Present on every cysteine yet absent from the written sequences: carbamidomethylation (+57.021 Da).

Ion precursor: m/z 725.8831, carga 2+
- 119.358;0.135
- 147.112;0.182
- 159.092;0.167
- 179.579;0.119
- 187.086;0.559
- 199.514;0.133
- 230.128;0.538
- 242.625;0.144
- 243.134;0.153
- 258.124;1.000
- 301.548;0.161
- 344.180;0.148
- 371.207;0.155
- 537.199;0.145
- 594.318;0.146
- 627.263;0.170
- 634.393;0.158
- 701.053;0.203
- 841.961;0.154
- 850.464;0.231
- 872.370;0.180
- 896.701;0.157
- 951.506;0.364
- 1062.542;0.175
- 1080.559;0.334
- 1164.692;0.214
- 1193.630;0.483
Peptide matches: {"AWLETSEGFAVIK": "99%"}
Modifications: none; Explained intensity: 61%; Protein match: 3-hydroxy-3-methylglutaryl-coenzyme A reductase (HMGCR, P04035); Neutral mass: 1449.752 Da; Residues whose order the peaks leave open: A1-W2, S6-E7, G8-I12
Identified fragments:
147.112 y1
159.092 immonium W
230.128 a2
243.134 internal-LE
258.124 b2
344.180 internal-LET
371.207 b3
634.393 y6
850.464 y8
951.506 y9
1062.542 y10-H2O
1080.559 y10
1193.630 y11

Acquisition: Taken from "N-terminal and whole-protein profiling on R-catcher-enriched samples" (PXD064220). The sample was sourced from Homo sapiens. Conditions of this sample: material: cell line lysate, R-catcher-enriched proteins; treatment: R-catcher pull-down (N-terminal arginylation binder); extract: whole-protein tryptic digest, high-pH RPLC fractionated; fraction: high-pH fraction 10. Protease for the digest: trypsin. Fragmentation: HCD; instrument: Q Exactive.